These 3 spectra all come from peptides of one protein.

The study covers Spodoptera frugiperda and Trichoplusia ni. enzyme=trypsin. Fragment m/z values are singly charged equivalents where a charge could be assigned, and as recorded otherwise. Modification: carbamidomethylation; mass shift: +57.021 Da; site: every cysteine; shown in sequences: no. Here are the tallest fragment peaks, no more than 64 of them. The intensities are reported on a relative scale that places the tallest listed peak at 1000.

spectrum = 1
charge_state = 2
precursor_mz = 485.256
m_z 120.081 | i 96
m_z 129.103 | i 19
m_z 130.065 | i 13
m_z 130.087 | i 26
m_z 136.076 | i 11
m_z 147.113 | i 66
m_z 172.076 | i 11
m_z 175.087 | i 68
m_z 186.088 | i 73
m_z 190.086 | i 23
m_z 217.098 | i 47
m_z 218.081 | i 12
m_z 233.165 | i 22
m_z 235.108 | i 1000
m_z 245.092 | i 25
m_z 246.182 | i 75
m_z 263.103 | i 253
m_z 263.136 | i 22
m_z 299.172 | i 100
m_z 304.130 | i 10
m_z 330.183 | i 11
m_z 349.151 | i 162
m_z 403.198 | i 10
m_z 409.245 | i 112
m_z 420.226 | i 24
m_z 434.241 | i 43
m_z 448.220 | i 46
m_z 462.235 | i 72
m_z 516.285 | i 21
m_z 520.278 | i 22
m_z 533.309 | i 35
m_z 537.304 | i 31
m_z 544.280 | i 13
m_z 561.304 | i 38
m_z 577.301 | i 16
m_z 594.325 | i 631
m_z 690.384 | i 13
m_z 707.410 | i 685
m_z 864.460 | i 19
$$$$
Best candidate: DFLGQYVK [very strong]
Assigned peaks:
120.081: F immonium
129.103: y1-H2O
130.087: y1-NH3
136.076: Y immonium
147.113: y1
186.088: GQ internal
235.108: a2
245.092: b2-H2O
246.182: y2
263.103: b2
299.172: LGQ internal
349.151: GQY internal
409.245: y3
448.220: GQYV internal
462.235: LGQY internal
520.278: y4-NH3
537.304: y4
577.301: y5-NH3
594.325: y5
690.384: y6-NH3
707.410: y6

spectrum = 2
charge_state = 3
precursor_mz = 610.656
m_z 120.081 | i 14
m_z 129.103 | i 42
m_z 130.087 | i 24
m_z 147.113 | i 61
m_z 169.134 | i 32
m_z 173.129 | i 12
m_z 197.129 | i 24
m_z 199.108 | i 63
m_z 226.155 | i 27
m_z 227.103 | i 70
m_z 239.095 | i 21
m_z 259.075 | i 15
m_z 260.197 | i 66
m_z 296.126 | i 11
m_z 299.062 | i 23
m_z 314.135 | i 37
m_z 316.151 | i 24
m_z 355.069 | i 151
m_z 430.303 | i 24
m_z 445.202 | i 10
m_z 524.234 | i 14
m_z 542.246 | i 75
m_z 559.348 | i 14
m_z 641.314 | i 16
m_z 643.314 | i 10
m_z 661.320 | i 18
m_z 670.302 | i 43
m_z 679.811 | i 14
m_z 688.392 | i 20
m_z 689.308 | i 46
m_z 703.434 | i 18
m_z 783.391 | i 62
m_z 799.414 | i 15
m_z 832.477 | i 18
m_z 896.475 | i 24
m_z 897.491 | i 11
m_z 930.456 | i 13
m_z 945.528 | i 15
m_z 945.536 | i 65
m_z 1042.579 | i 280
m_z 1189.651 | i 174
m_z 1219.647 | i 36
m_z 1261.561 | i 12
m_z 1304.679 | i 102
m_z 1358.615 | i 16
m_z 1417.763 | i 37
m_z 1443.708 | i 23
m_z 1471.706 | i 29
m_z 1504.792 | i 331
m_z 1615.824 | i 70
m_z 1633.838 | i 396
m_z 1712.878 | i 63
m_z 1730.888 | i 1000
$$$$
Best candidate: VPESIDFPKEEEGILK [very strong]
Assigned peaks:
120.081: F immonium
129.103: y1-H2O
130.087: y1-NH3
147.113: y1
169.134: a2
197.129: b2
199.108: PE-CO internal
226.155: PK internal
227.103: PE internal
260.197: y2
296.126: PES-H2O internal
314.135: PES internal
316.151: SID internal
430.303: y4
542.246: PESID internal
559.348: y5
641.314: b6
670.302: PKEEEG internal
688.392: y6
945.528: y8
1042.579: y9
1189.651: y10
1304.679: y11
1417.763: y12
1504.792: y13
1615.824: y14-H2O
1633.838: y14
1712.878: y15-H2O
1730.888: y15

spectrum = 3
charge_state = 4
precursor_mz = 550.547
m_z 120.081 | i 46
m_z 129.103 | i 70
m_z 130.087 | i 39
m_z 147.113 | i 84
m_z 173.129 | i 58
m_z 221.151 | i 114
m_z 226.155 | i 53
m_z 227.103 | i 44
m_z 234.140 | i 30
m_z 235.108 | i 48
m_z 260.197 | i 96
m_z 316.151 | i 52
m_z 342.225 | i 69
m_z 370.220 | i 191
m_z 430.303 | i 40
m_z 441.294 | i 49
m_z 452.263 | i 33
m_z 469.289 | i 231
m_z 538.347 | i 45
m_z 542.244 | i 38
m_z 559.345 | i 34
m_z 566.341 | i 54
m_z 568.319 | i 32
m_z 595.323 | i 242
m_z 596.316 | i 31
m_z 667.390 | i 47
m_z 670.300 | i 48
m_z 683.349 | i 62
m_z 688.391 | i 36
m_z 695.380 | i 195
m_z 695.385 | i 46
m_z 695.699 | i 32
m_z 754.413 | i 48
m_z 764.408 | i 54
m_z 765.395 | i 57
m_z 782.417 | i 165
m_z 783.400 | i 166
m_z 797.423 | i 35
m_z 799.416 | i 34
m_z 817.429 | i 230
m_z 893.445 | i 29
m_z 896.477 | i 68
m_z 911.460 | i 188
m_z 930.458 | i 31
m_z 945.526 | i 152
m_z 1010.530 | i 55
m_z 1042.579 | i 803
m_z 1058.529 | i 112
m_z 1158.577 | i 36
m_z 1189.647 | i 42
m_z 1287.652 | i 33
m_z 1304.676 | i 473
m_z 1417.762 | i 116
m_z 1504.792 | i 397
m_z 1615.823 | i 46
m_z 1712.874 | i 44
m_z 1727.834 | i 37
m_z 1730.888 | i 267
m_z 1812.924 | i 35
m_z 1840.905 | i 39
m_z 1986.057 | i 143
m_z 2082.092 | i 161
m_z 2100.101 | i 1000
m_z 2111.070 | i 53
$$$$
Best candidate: VNRVPESIDFPKEEEGILK [very strong]
Assigned peaks:
120.081: F immonium
129.103: y1-H2O
130.087: y1-NH3
147.113: y1
226.155: PK internal
227.103: PE internal
260.197: y2
316.151: SID internal
342.225: a3
370.220: b3
430.303: y4
441.294: a4
452.263: b4-NH3
469.289: b4
538.347: a5
542.244: PESID internal
559.345: y5
566.341: b5
595.323: y10 2+
667.390: a6
688.391: y6
695.385: b6
764.408: b7-H2O
765.395: b7-NH3
782.417: b7
799.416: y7-H2O
817.429: y7
945.526: y8
1010.530: b9
1042.579: y9
1189.647: y10
1287.652: y11-NH3
1304.676: y11
1417.762: y12
1504.792: y13
1615.823: y14-H2O
1712.874: y15-H2O
1730.888: y15
1812.924: y16-NH3
1986.057: y17
2082.092: y18-H2O
2100.101: y18

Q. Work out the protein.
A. Isoleucine--tRNA ligase, cytoplasmic (LOC113503469, A0A7E5WKN8, Trichoplusia ni).

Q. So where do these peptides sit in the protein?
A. VNRVPESIDFPKEEEGILK (5-23), VPESIDFPKEEEGILK (8-23), DFLGQYVK (364-371).

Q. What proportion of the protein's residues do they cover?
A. Coverage by residue: 27 of 1213 (2%).